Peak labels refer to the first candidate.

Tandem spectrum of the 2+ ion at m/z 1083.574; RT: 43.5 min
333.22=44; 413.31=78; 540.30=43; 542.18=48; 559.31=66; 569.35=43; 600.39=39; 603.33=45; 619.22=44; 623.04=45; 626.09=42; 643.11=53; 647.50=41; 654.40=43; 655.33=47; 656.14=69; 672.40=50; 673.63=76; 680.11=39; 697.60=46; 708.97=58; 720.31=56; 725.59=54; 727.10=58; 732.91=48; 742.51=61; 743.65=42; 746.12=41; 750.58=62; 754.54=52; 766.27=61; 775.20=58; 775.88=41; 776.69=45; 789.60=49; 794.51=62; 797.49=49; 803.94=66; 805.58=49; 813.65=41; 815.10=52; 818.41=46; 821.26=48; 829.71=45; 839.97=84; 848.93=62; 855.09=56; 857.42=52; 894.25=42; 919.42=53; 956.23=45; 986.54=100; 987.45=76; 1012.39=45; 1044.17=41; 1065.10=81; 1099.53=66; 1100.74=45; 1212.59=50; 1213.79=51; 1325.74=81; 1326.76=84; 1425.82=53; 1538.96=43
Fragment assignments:
986.54 → y9
1326.76 → y12 M+1
1325.74 → y12
987.45 → y9 M+1
1099.53 → y10
559.31 → y5
672.40 → y6
1212.59 → y11
333.22 → y3
What it could be:
- AQDENALVLLLGQELPESAR - probable
Formula: C93H156N26O33
Intensity explained: 18%
Neutral mass: 2165.133 Da

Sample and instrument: Sample conditions: organism: enrichment culture (Acetobacterium wieringae and Comamonas sp.); material: cells; medium: H2/bicarbonate minimal medium; treatment: no isoprene; time: 10 days. Enzyme used for proteolysis: trypsin. Note that the data were acquired on Orbitrap Fusion Lumos with HCD fragmentation. MS2 resolution: low (0.5 m/z tolerance).